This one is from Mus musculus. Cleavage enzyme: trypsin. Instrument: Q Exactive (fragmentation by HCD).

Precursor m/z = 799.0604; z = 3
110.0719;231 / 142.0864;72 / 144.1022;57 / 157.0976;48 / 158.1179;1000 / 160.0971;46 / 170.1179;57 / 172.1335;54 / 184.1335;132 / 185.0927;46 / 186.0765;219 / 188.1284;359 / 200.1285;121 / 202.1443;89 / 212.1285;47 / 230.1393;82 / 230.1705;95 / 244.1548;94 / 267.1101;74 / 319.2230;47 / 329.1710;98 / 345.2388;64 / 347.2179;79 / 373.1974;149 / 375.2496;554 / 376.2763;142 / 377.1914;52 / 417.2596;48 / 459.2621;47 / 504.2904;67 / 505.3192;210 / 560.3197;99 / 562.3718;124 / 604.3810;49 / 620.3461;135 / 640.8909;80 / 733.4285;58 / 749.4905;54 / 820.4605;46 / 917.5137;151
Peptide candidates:
#1 VTHETSAHEGQTEAPSIDEK(+229.16)	fairly high, 90%
PTMs: a TMT 6/10/11-plex tag on K20
Calculated monoisotopic mass: 2394.1502 Da
Error: +3.8 ppm
Order not shown by the fragments: V1-A14
Interpreted peaks: 110.0719 Imm-H | 505.3192 y2 | 917.5137 y6 | 376.2763 y1 | 620.3461 y3 | 230.1705 tag ion | 244.1548 y2-H2O++ | 733.4285 y4 | 459.2621 y6++ | 820.4605 y5